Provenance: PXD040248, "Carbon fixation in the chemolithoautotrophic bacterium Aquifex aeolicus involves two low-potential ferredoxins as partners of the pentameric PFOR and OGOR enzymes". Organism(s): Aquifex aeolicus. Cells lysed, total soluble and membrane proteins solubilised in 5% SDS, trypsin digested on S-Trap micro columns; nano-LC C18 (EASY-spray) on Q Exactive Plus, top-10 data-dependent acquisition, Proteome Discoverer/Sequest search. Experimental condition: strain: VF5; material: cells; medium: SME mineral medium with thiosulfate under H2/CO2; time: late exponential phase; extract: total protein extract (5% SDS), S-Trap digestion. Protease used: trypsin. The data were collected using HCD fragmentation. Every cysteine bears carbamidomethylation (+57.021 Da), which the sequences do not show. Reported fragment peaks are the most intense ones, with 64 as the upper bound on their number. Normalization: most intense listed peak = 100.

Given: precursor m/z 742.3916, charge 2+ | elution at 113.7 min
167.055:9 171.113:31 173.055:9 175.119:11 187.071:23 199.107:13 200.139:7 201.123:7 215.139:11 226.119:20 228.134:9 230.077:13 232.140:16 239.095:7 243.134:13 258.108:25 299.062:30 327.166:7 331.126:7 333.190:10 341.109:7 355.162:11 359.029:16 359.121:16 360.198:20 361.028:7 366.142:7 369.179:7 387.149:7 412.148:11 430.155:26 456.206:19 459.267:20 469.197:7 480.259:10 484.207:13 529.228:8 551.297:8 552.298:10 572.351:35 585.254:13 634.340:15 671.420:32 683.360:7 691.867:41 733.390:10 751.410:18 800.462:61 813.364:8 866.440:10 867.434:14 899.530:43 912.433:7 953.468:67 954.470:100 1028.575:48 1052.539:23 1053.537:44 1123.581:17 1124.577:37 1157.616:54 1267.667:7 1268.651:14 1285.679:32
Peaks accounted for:
ion	m/z
y7+	800.462
y10+	1157.616
y9+	1028.575
y8+	899.530
y12++	691.867
b10+	1124.577
y5+	572.351
y11+	1285.679
y6+	671.420
a2+	171.113
internal QE	258.108
y4+	459.267
internal PQ	226.119
y3+	360.198
b4+	456.206
y2+	232.140
y11-H2O++	634.340
y11-NH3+	1268.651
b2+	199.107
b5+	585.254
internal PQEE	484.207
internal PQE	355.162
y1+	175.119
precursor-H2O++	733.390
internal VQ	228.134
b7+	813.364
internal VQ-CO	200.139
b3+	327.166
y12-NH3++	683.360
b8+	912.433
y11-H2O+	1267.667
internal QEE	387.149
Putative peptide: TPQEEVEVLVQGR
Probability correct: 99%
Modified residues: none
Calculated mass: 1482.7678 Da
Precursor mass error: +0.6 ppm
Share of listed intensity explained: 55%
Bonds covered: 12 of 12
Protein match: Flagellar motor switch protein FliM (aq_1238, O67283)
Organism: Aquifex aeolicus
Residues whose order the peaks leave open: none